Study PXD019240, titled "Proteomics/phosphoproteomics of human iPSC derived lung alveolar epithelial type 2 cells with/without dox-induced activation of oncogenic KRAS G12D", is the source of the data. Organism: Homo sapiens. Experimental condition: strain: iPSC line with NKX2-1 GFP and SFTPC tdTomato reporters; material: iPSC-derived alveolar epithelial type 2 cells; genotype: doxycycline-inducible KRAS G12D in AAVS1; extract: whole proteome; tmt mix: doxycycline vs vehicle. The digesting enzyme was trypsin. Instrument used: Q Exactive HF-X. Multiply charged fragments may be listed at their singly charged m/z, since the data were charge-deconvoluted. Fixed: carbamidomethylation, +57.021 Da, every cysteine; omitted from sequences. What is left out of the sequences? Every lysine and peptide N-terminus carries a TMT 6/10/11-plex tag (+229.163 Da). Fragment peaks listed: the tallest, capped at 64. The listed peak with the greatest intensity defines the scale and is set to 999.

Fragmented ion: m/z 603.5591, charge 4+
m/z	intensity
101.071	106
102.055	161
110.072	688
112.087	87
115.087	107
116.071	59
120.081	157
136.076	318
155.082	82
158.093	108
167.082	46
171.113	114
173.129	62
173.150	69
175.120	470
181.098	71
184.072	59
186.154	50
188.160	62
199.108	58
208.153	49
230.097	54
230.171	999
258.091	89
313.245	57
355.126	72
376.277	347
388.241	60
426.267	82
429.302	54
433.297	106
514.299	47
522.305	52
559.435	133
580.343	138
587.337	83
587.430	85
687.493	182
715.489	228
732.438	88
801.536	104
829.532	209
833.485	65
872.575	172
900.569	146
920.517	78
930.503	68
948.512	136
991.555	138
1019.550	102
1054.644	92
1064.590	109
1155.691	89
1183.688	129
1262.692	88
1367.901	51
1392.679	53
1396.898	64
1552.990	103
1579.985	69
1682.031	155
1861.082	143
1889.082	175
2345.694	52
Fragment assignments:
175.120  y1 +R
522.305  y4 +SFL
1392.679  y11
948.512  b7
1019.550  b8 +A
158.093  y1-NH3
426.267  b2-NH3
580.343  b4-NH3
930.503  b7-H2O
920.517  a7
991.555  a8
102.055  imm(E)
112.087  imm(R-NH3)
120.081  imm(F)
136.076  imm(Y)
230.171  whole tag
Candidate: RGPGYTSAPTEEERESFLR
Reliability: 0.60
Close rivals: another sequence or form [0.40]
Observed mass: 2410.207 Da